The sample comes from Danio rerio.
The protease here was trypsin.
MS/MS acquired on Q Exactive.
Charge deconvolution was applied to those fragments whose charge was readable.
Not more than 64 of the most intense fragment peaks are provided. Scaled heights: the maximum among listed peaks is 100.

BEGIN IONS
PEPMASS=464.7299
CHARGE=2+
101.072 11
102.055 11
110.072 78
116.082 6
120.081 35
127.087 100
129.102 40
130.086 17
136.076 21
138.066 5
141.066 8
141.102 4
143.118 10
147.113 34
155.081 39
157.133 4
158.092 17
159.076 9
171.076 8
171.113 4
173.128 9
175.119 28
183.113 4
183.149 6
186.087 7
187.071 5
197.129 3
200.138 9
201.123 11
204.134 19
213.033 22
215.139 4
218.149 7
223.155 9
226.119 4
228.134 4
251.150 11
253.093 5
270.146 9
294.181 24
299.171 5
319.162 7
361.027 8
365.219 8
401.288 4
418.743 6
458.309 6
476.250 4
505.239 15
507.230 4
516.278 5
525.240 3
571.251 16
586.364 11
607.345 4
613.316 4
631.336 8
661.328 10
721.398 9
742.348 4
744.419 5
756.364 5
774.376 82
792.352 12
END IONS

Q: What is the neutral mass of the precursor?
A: 927.445 Da, i.e. (m/z − 1.00728) × 2.

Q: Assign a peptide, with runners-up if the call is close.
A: GPP(ox)GVWDGK
Certainty: strong, 90%

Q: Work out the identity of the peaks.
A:
mz,ion
127.087,a2
129.102,y1-H2O
130.086,y1-NH3
147.113,y1
155.081,b2
204.134,y2
270.146,internal-P(ox)GV
319.162,y3
505.239,y4
571.251,internal-P(ox)GVWD
661.328,y6
756.364,y7-H2O
774.376,y7